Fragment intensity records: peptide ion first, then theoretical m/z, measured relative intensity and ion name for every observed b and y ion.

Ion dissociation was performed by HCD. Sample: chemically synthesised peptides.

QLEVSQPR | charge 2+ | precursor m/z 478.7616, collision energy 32
175.119 6 y1
242.150 8 b2
244.135 2 y4++
272.172 38 y2
371.193 5 b3
400.230 12 y3
470.261 41 b4
487.262 100 y4
586.331 62 y5
715.373 100 y6
828.457 10 y7

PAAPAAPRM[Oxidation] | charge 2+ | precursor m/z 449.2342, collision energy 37
169.097 100 b2
240.134 30 b3
329.671 17 y6++
337.187 2 b4
419.207 8 y3
490.244 11 y4
561.281 20 y5
658.334 31 y6
729.371 10 y7
800.408 9 y8

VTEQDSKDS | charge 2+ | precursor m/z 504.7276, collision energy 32
106.050 43 y1
201.123 74 b2
221.077 13 y2
349.172 27 y3
436.204 41 y4
455.193 13 y8++
551.231 58 y5
679.289 37 y6
808.332 92 y7
909.380 100 y8

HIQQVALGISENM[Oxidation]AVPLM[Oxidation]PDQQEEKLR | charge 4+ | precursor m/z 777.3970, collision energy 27
175.119 19 y1
251.150 10 b2
339.190 10 b6++
395.732 5 b7++
424.243 14 b8++
507.267 10 b4
571.794 10 y9++
606.336 19 b5
645.311 10 y10++
677.373 24 b6
719.361 19 b13++
750.380 100 y12++
790.457 19 b7
799.914 24 y13++
835.433 14 y14++
847.478 43 b8
908.950 5 y15++
930.500 10 y7
940.462 19 b25+++
960.562 24 b9
965.972 5 y16++
1074.009 10 y18++
1142.580 29 y9
1499.752 14 y12

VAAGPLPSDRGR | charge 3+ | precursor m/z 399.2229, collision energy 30
171.113 24 b2
175.119 3 y1
194.624 3 y3++
232.140 4 y2
242.150 2 b3
344.180 23 y6++
388.242 11 y3
400.722 4 y7++
449.249 22 y8++
477.759 42 y9++
513.278 100 y10++
548.797 61 y11++
687.353 12 y6
800.437 1 y7